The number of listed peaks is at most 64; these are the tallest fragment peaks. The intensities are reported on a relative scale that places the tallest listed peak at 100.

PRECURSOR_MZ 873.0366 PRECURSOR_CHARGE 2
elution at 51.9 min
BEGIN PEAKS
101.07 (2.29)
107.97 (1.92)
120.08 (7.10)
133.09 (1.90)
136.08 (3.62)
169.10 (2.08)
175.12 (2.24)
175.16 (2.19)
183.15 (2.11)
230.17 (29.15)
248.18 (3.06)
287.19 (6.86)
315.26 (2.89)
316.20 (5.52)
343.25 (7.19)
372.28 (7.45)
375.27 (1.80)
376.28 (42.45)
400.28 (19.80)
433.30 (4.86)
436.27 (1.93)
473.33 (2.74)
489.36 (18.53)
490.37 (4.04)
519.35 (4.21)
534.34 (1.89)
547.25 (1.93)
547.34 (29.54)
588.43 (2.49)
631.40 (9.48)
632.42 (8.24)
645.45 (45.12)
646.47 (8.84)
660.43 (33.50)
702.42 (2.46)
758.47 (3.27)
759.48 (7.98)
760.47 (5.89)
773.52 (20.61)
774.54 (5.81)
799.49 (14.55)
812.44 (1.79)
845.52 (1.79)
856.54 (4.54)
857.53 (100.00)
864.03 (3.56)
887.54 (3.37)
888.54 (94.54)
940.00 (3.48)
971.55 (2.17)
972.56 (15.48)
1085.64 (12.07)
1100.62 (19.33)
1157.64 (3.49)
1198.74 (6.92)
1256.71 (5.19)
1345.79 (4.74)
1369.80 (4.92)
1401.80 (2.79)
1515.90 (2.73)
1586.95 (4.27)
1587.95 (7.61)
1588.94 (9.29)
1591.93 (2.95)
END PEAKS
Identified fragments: 857.53 is y6 | 888.54 is b6 | 645.45 is y4 | 376.28 is y1 | 660.43 is b4 | 547.34 is b3 | 230.17 is tag ion | 773.52 is b5 | 400.28 is b2 | 1100.62 is b8 | 489.36 is y2 | 972.56 is y7 | 1085.64 is y8 | 372.28 is a2 | 120.08 is imm F | 1198.74 is y9 | 287.19 is b1 | 1256.71 is b10 | 1369.80 is b11 | 1345.79 is y10 | 519.35 is a3 | 864.03 is parent-H2O(2+) | 1157.64 is b9 | 588.43 is y3
Match: (tmt)-GLFIIDPN(deam)GVIK(tmt) 0.99
PTMs: a TMT 6/10/11-plex tag on the N-terminus, deamidation on N8 and a TMT 6/10/11-plex tag on K12; Formula: C77[13C]8H139N15[15N]2O21; Monoisotopic mass: 1744.0541 Da; Intensity explained: 76%; Backbone bonds with an ion: 10 of 11; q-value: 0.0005; Order not shown by the fragments: P7-N8

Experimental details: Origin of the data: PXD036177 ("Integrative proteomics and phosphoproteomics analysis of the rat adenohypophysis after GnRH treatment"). Material from Rattus norvegicus was analysed. Sample details: material: adenohypophysis; multiplexed conditions: negative control and GnRH (gonadorelin) treated. The enzyme used for digestion was trypsin. The spectra come from Q Exactive HF, and fragmentation was by HCD.